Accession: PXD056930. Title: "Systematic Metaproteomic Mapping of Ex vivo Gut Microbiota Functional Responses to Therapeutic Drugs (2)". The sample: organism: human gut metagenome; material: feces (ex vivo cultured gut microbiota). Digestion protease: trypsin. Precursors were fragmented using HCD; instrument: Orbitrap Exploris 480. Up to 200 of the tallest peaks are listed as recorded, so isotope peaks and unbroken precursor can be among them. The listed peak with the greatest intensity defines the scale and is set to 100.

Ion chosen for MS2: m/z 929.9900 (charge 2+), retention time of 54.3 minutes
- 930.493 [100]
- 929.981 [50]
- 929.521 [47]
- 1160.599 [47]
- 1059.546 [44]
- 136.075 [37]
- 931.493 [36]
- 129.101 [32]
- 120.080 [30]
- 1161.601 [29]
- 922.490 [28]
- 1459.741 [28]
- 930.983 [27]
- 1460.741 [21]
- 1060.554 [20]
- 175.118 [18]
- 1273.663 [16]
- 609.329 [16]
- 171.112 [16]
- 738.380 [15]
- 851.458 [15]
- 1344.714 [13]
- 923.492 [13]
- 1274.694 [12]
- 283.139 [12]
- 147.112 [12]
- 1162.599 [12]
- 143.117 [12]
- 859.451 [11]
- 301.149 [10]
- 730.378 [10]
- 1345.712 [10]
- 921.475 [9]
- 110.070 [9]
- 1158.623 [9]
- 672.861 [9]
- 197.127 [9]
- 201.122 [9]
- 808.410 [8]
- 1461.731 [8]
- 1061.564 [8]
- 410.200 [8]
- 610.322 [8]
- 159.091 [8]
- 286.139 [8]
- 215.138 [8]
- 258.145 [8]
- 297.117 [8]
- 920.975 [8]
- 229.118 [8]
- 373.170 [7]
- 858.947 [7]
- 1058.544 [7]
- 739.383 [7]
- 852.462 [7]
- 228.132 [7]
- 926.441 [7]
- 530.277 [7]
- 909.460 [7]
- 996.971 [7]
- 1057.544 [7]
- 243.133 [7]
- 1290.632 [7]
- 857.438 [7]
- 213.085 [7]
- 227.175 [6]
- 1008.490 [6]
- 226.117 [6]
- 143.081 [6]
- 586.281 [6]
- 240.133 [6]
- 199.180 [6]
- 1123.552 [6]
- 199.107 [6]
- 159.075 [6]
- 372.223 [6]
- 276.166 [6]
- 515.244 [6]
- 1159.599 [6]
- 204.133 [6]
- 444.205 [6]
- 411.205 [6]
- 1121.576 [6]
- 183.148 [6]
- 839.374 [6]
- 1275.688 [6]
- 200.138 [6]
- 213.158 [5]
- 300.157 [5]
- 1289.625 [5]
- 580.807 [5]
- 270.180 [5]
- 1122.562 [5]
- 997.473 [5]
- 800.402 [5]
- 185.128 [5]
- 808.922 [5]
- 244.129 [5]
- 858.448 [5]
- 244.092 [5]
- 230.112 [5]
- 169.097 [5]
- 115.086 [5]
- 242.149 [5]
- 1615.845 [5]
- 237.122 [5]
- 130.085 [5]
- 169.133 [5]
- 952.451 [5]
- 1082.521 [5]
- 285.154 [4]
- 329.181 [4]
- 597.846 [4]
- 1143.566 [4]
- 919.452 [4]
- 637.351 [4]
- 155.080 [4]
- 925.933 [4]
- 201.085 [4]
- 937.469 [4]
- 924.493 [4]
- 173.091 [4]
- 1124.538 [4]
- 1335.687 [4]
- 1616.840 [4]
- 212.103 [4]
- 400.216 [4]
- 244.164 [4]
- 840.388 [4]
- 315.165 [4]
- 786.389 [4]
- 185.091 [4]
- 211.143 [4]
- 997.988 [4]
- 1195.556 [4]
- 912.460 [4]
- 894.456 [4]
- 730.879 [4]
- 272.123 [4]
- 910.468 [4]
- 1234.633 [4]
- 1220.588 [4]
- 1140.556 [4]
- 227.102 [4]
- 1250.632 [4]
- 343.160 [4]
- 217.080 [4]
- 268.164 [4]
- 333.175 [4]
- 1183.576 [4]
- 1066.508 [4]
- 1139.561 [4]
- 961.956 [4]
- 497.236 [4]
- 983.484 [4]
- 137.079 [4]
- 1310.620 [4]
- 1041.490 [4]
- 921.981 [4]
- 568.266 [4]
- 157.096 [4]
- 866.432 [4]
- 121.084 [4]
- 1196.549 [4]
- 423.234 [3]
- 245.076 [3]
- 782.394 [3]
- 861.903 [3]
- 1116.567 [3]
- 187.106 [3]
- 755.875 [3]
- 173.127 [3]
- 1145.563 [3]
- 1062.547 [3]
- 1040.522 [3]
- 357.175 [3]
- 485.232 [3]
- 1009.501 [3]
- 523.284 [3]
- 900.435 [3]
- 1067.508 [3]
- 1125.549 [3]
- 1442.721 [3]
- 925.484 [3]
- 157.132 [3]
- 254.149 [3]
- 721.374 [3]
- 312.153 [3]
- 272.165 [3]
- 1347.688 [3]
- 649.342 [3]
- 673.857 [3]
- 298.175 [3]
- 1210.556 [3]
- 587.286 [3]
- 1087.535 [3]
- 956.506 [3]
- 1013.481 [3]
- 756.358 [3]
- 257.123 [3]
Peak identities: [(110.070, "immonium H"), (115.086, "a2"), (129.101, "internal GV-CO"), (136.075, "immonium Y"), (137.079, "immonium Y iso1"), (143.081, "b2"), (155.080, "internal AT-H2O"), (157.096, "internal GV"), (157.132, "internal AL-CO"), (159.075, "internal TG"), (173.091, "internal AT"), (175.118, "y1"), (185.128, "internal AL"), (197.127, "internal LT-H2O"), (212.103, "internal ATG-H2O"), (215.138, "internal LT"), (226.117, "b3-H2O"), (230.112, "internal ATG"), (240.133, "internal TGV-H2O"), (243.133, "internal IE"), (244.129, "b3"), (258.145, "internal TGV"), (272.123, "internal GVD"), (276.166, "y2"), (283.139, "b4-H2O"), (286.139, "internal VDA"), (301.149, "b4"), (329.181, "internal ATGV"), (343.160, "internal GVDA"), (372.223, "y3-NH3"), (373.170, "internal TGVD"), (400.216, "b5"), (423.234, "internal ALTH"), (497.236, "b6-H2O"), (515.244, "b6"), (530.277, "y9^2"), (568.266, "b7-H2O"), (580.807, "y10^2"), (586.281, "b7"), (587.286, "b7 iso1"), (609.329, "y5"), (637.351, "y11^2"), (672.861, "y12^2"), (721.374, "y13-H2O^2"), (730.378, "y13^2"), (730.879, "y13^2 iso1"), (738.380, "y6"), (739.383, "y6 iso1"), (782.394, "b9-H2O"), (800.402, "b9"), (808.410, "y15^2"), (851.458, "y7"), (852.462, "y7 iso1"), (858.947, "y16^2"), (859.451, "y16^2 iso1"), (894.456, "y17^2"), (919.452, "b10-H2O"), (920.975, "precursor-H2O^2"), (921.475, "precursor-H2O^2 iso1"), (921.981, "precursor-H2O^2 iso2"), (922.490, "y8"), (923.492, "y8 iso1"), (924.493, "y8 iso2"), (929.981, "precursor^2"), (937.469, "b10"), (1008.490, "b11"), (1009.501, "b11 iso1"), (1059.546, "y9"), (1060.554, "y9 iso1"), (1061.564, "y9 iso2"), (1121.576, "b12"), (1143.566, "y10-NH3"), (1160.599, "y10"), (1161.601, "y10 iso1"), (1162.599, "y10 iso2"), (1250.632, "b13"), (1273.663, "y11"), (1289.625, "b14-H2O"), (1290.632, "b14-H2O iso1"), (1344.714, "y12"), (1345.712, "y12 iso1"), (1442.721, "y13-NH3"), (1459.741, "y13"), (1460.741, "y13 iso1"), (1615.845, "y15"), (1616.840, "y15 iso1")]
First choice: AATGVDALTHAIEGYITR
Reliability: moderate, 80%
Other candidates: AATGVDALTHAIEGYLTR [very weak, 15%]
The I/L forms fit the peaks equally well.